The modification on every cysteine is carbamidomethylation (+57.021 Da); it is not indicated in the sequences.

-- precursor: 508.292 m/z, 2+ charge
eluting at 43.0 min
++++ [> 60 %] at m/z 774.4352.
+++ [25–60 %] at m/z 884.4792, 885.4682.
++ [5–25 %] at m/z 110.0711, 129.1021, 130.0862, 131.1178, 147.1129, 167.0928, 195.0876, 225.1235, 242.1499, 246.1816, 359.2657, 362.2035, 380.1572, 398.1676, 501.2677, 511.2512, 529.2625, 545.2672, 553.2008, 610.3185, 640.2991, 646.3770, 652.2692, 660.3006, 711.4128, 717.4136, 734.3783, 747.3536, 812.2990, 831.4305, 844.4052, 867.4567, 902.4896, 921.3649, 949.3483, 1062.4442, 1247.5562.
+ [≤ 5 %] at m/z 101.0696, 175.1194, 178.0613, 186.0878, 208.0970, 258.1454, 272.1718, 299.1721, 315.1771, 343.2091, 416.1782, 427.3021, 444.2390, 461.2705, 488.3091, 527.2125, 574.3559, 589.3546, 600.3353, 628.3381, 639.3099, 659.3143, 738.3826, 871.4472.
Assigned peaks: 101.07 is immonium Q, 129.10 is y1-H2O, 130.09 is y1-NH3, 147.11 is y1, 186.09 is internal QG, 225.12 is b2-NH3, 242.15 is b2, 246.18 is y2, 299.17 is b3, 315.18 is y6-NH3²⁺, 359.27 is y3, 488.31 is y4, 511.25 is b6-NH3, 589.35 is y5, 639.31 is b7-H2O, 640.30 is b7-NH3, 646.38 is y6, 717.41 is y7, 774.44 is y8, 884.48 is y9-H2O, 885.47 is y9-NH3, 902.49 is y9
ID: IQGAGTEIVK
Confidence in the match: confident
Could also be: none
PTMs: none
Bond coverage: 9 of 9
Observed mass: 1014.569 Da
Residues the ladder does not order: none
Further peaks fit a co-eluting peptide: GHDENVCHLVSQK (3+), giving 195.09 is b2, 362.20 is y3, 461.27 is y4, 553.20 is b5, 574.36 is y5, 652.27 is b6, 711.41 is y6, 812.30 is b7, 871.45 is y7, 1062.44 is b9

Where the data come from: Sample details: organism: Cuerna striata; material: spermatostyles (pooled from several males); extract: SDS-PAGE gel slice, in-gel tryptic digest; fraction: gel slice 3. Protein digestion was performed with trypsin. The measurements were made on Orbitrap Fusion Lumos.